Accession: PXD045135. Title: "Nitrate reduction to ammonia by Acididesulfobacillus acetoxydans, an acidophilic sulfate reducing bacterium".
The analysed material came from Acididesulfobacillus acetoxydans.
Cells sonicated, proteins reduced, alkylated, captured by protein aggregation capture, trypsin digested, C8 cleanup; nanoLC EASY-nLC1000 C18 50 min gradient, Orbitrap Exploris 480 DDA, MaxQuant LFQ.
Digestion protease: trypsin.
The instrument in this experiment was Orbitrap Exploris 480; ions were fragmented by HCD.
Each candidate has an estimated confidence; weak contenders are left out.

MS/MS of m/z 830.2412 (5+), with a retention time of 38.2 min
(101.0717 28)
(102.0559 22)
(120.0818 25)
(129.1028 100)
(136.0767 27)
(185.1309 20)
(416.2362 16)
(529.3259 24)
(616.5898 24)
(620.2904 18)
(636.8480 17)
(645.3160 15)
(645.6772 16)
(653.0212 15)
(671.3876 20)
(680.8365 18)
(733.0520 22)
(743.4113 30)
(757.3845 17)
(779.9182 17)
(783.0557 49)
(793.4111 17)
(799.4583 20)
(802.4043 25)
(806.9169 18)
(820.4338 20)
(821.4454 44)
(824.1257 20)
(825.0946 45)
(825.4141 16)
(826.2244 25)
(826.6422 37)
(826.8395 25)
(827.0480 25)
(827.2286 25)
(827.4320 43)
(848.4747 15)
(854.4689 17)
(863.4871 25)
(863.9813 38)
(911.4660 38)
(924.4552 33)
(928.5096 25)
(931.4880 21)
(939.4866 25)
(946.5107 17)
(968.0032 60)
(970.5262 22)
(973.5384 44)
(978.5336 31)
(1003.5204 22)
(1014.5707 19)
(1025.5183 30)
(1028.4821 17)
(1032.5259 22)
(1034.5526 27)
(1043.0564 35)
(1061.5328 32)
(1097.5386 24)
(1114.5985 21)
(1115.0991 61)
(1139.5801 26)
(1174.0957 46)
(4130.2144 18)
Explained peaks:
* 799.46 = y14^2
* 863.49 = y15^2 +Q
* 978.53 = y17^2 +TE
* 1043.06 = y18^2 +E
* 848.47 = b7
* 620.29 = b10^2 +M[Oxidation]ED
* 911.47 = b16^2
* 968.00 = b17^2 +L
* 645.68 = b17^3
* 129.10 = y1-18
* 1034.55 = y18-17^2
* 826.64 = precursor-18^5
* 826.84 = precursor-17^5
* 101.07 = imm(Q)
* 102.06 = imm(E)
* 120.08 = imm(F)
* 863.98 = y15^2 iso1
Suggested sequence: LQEHQVLM[Oxidation]EDVQKGGLLQETEQDLLDKFSLHPLATK
Confidence in the match: good
Next best: nothing close
Chemical formula: C182H296N48O60S | Calculated monoisotopic mass: 4146.1307 Da | Precursor neutral mass: 4146.170 Da